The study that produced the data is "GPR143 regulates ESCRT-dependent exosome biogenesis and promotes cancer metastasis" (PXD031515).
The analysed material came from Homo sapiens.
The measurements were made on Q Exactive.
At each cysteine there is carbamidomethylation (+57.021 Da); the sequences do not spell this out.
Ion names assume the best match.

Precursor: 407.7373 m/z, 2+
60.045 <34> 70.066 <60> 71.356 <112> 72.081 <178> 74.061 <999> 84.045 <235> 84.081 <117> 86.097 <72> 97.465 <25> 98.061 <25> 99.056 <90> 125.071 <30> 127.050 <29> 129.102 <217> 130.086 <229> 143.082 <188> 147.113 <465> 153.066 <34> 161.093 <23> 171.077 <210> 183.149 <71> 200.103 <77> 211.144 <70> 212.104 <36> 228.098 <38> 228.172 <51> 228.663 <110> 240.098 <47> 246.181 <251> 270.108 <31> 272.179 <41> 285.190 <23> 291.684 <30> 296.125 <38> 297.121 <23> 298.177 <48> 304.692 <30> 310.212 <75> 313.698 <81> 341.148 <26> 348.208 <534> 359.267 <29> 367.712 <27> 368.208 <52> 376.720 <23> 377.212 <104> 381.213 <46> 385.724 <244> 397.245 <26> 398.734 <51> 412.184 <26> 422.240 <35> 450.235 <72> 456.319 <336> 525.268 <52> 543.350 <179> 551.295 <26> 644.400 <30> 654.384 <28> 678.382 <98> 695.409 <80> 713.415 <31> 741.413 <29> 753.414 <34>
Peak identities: 72.081 = imm V | 84.045 = imm Q-NH3 | 84.081 = imm K-NH3 | 86.097 = imm L/I | 129.102 = y1-H2O+ | 130.086 = y1-NH3+ | 143.082 = a1+ | 147.113 = y1+ | 171.077 = b1+ | 200.103 = a2+ | 228.098 = b2+ | 228.172 = y2-H2O+ | 246.181 = y2+ | 285.190 = y5-H2O++ | 313.698 = y6-H2O++ | 359.267 = y3+ | 398.734 = precursor-H2O++ | 644.400 = y6+
Plausible peptides:
1. [Acetyl]-QGDLLVK	confident, 99%
Modifications: acetylation on the N-terminus; Chemical formula: C36H63N9O12; Matched intensity: 38%; Residues the ladder does not order: D3-L4